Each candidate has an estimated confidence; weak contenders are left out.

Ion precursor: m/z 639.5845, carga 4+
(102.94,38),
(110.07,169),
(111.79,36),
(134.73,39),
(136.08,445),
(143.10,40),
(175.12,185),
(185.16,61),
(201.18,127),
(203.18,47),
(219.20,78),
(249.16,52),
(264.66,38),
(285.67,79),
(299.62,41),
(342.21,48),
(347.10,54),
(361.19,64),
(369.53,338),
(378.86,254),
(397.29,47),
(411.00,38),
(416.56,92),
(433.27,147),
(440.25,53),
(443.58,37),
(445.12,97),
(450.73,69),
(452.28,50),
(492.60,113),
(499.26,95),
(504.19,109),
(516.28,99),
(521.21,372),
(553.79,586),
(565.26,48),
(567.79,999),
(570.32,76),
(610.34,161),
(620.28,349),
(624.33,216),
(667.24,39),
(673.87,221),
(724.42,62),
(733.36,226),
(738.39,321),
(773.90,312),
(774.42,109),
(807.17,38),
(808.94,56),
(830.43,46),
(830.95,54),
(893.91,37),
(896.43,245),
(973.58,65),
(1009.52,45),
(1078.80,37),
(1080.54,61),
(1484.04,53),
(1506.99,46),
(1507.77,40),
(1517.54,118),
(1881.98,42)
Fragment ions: 175.12 y1, 361.19 y3, 521.21 y4, 620.28 y5, 733.36 y6, 896.43 y7, 1009.52 y8, 1080.54 y9, 433.27 b1, 570.32 b2, 285.67 b2²⁺, 342.21 b3²⁺, 450.73 b5²⁺, 499.26 b6²⁺, 567.79 b7²⁺, 378.86 b7³⁺, 624.33 b8²⁺, 416.56 b8³⁺, 673.87 b9²⁺, 738.39 b10²⁺, 492.60 b10³⁺, 773.90 b11²⁺, 516.28 b11³⁺, 830.43 b12²⁺, 504.19 y4-NH3, 347.10 internal C[Carbamidomethyl]GE, 110.07 H immonium, 136.08 Y immonium, 774.42 b11²⁺ 13C
Top hit: [iTRAQ8plex]-QHLC[Carbamidomethyl]GPHLVEALYLVC[Carbamidomethyl]GER (confidence 0.99)
Modified residues: an iTRAQ 8-plex tag on the N-terminus, carbamidomethylation on C4 and carbamidomethylation on C16
Elemental formula: C105[13C]7H179N32[15N]O31S2
Calculated mass: 2554.3091 Da
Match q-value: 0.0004
Neutral mass: 2554.309 Da
Order not shown by the fragments: C4-G5, G17-E18

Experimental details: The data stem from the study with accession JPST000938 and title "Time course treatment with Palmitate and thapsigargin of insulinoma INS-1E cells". Biological source: Rattus rattus. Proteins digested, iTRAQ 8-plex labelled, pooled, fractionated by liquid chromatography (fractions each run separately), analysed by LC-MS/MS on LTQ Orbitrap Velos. The sample: material: INS-1E insulinoma cells; strain: INS-1E. Digest: trypsin. Instrument used: LTQ Orbitrap Velos. Fragmentation used: HCD.